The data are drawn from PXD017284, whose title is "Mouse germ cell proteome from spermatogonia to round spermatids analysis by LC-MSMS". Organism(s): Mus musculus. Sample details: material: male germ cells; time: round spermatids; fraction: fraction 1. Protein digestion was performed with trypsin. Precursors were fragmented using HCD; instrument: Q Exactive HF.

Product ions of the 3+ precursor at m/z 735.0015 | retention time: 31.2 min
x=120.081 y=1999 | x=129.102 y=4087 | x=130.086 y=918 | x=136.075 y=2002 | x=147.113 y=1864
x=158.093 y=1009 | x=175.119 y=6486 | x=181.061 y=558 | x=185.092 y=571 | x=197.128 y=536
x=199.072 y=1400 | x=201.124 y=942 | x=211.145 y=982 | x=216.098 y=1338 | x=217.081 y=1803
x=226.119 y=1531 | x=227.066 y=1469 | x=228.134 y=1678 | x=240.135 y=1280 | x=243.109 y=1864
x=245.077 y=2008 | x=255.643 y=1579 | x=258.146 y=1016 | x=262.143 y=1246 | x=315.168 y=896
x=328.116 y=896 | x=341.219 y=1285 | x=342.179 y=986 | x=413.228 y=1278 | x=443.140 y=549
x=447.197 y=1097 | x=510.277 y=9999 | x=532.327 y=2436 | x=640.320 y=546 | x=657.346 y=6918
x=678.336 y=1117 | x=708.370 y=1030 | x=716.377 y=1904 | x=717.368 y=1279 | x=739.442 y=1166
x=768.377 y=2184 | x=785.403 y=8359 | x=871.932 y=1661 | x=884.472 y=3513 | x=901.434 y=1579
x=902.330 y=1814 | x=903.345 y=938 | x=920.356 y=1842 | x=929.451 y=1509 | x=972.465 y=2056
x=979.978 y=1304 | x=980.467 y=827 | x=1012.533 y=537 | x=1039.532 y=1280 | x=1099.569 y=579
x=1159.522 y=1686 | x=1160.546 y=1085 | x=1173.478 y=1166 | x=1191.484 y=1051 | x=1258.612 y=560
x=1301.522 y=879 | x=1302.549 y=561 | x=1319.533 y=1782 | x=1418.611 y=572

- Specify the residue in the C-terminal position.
  Arginine, written R.

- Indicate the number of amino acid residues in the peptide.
  Peptide length = 19 residues.

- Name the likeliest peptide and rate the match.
  EDTDSTRDPSSQVQFPTHR
ID confidence: 0.99

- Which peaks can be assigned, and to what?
  510.28 is y4; 785.40 is y6; 657.35 is y5; 175.12 is y1; 884.47 is y7; 768.38 is y6-NH3; 245.08 is b2; 120.08 is immonium F; 920.36 is b8; 217.08 is a2; 1319.53 is b12; 228.13 is QV internal; 871.93 is y15²⁺; 255.64 is y4²⁺; 929.45 is y16²⁺; 227.07 is b2-H2O; 216.10 is SQ internal; 979.98 is y17²⁺; 413.23 is y3; 1173.48 is b11-H2O; 1191.48 is b11; 158.09 is y1-NH3; 903.35 is b8-NH3; 315.17 is SQV internal; 328.12 is b3-H2O; 1301.52 is b12-H2O; 1099.57 is y9; 1418.61 is b13; 185.09 is PS internal; 443.14 is b4-H2O; 640.32 is y5-NH3; 1012.53 is y8